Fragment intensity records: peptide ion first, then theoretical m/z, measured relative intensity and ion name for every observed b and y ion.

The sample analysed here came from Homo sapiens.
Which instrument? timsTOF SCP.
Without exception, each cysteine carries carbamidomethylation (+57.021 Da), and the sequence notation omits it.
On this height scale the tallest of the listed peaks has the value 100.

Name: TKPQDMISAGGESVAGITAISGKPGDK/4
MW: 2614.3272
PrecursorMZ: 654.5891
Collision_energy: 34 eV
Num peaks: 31
228.134 45 b4^2
230.150 35 b2
262.140 18 y2
319.161 41 y3
407.710 52 b7^2
416.214 100 y4
451.226 5 b8^2
455.261 21 b4
544.309 35 y5
572.322 32 y12^2
601.330 32 y6
607.841 52 y13^2
651.803 15 b13^2
688.362 29 y7
700.891 31 y15^2
701.329 9 b6
701.338 20 b14^2
793.923 41 y17^2
801.446 29 y8
814.413 39 b7
822.434 42 y18^2
872.484 35 y9
901.445 42 b8
901.468 32 y20^2
972.482 25 b9
973.531 21 y10
1029.503 24 b10
1086.525 19 b11
1086.615 20 y11
1143.637 30 y12
1214.674 19 y13

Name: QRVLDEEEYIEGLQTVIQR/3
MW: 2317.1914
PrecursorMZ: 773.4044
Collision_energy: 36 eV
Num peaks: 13
416.262 77 y3
497.319 34 b4
500.241 94 b8^2
515.330 81 y4
581.772 55 b9^2
616.378 42 y5
702.836 98 b11^2
744.436 52 y6
857.520 43 y7
902.442 89 b15^2
914.542 100 y8
1162.537 66 b9
1275.622 60 b10

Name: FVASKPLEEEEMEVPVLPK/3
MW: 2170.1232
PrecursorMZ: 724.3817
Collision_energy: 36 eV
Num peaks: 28
244.166 18 y2
247.144 45 b2
318.181 37 b3
357.250 38 y3
436.747 17 b8^2
456.318 31 y4
501.269 72 b9^2
533.308 30 b5
553.371 100 y5
565.790 29 b10^2
630.311 35 b11^2
630.361 29 b6
652.439 58 y6
743.445 24 b7
760.353 33 b13^2
771.392 24 y13^2
781.482 41 y7
819.918 46 y14^2
872.488 38 b8
883.966 32 y15^2
912.522 38 y8
963.000 27 y17^2
964.490 54 b17^2
1001.530 13 b9
1012.535 31 y18^2
1013.016 31 b18^2
1041.565 28 y9
1259.615 4 b11

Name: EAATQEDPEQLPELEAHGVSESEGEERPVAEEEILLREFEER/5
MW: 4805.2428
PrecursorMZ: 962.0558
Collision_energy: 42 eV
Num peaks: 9
272.124 63 b3
304.162 68 y2
355.161 100 y5^2
373.172 49 b4
501.230 88 b5
630.273 52 b6
745.300 62 b7
842.353 49 b8
1099.454 35 b10

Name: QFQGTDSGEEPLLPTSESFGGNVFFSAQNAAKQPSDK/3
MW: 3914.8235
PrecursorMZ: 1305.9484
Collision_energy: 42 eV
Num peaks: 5
446.225 100 y4
461.214 61 b4
677.289 66 b6
1079.428 67 b10
1257.598 68 y24^2

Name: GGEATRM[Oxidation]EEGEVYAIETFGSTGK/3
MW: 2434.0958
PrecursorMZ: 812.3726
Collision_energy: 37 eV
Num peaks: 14
449.235 100 y5
582.235 7 b11^2
596.304 76 y6
631.770 75 b12^2
697.352 56 y7
713.301 48 b13^2
826.394 93 y8
939.478 34 y9
977.399 34 b9
1010.515 68 y10
1163.463 46 b11
1173.579 68 y11
1189.544 50 y22^2
1262.532 66 b12

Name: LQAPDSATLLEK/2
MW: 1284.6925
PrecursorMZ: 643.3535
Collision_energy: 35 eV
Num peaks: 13
242.150 34 b2
313.187 100 b3
389.239 35 y3
502.324 55 y4
603.371 72 y5
674.408 23 y6
761.440 19 y7
784.384 12 b8
876.467 35 y8
897.468 11 b9
973.520 82 y9
1044.557 34 y10
1172.616 19 y11

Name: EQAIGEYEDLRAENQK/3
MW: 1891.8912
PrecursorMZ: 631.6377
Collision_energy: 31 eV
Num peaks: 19
258.108 32 b2
329.146 34 b3
373.201 32 y6^2
389.214 28 y3
429.743 66 y7^2
442.230 26 b4
487.257 25 y8^2
518.257 22 y4
551.778 41 y9^2
589.294 25 y5
633.310 33 y10^2
697.831 31 y11^2
726.342 100 y12^2
745.395 21 y6
782.884 23 y13^2
818.402 52 y14^2
858.479 20 y7
873.900 30 b15^2
973.506 28 y8

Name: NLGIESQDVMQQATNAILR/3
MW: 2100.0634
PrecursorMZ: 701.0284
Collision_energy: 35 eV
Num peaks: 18
285.156 100 b3
344.211 83 y6^2
398.240 57 b4
401.287 57 y3
472.324 11 y4
507.788 16 y9^2
527.282 39 b5
586.367 94 y5
614.314 45 b6
687.415 31 y6
742.373 12 b7
758.452 49 y7
857.400 54 b8
886.510 44 y8
956.468 31 b9
1014.569 45 y9
1087.509 20 b10
1145.609 49 y10

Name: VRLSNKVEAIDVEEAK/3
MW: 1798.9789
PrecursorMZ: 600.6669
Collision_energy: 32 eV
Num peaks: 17
218.150 52 y2
256.177 13 b2
349.719 43 b6^2
399.253 48 b7^2
402.211 70 y7^2
456.293 36 b4
476.235 53 y4
502.251 39 y9^2
570.336 73 b5
575.304 55 y5
690.330 41 y6
698.431 33 b6
791.925 100 b14^2
797.499 36 b7
803.415 25 y7
874.452 32 y8
1003.494 34 y9

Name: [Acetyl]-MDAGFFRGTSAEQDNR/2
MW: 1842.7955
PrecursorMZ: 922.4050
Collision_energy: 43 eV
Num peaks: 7
289.085 84 b2
289.162 84 y2
360.122 81 b3
417.144 93 b4
819.359 71 y7
920.407 28 y8
924.403 100 b8

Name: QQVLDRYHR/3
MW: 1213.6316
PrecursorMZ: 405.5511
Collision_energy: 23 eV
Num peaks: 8
312.178 52 y2
316.175 54 y4^2
373.688 77 y5^2
430.230 100 y6^2
475.241 27 y3
479.764 57 y7^2
543.794 35 y8^2
584.304 39 b5

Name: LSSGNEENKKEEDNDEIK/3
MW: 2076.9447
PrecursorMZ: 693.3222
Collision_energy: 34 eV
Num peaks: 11
389.239 43 y3
504.266 74 y4
745.852 67 y12^2
810.373 59 y13^2
845.364 38 b15^2
862.379 49 y7
867.395 14 y14^2
895.906 36 y15^2
939.422 100 y16^2
982.938 65 y17^2
1119.516 58 y9

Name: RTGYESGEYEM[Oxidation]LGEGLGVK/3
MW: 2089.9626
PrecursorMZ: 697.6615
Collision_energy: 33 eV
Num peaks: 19
303.203 83 y3
416.287 89 y4
440.693 56 b8^2
460.250 89 y9^2
473.308 60 y5
478.241 75 b4
524.771 69 y10^2
586.746 82 b10^2
602.351 75 y6
606.302 75 y11^2
607.283 33 b5
659.372 100 y7
660.264 48 b11^2
694.315 44 b6
751.337 33 b7
772.456 73 y8
880.380 36 b8
1043.443 64 b9
1172.485 64 b10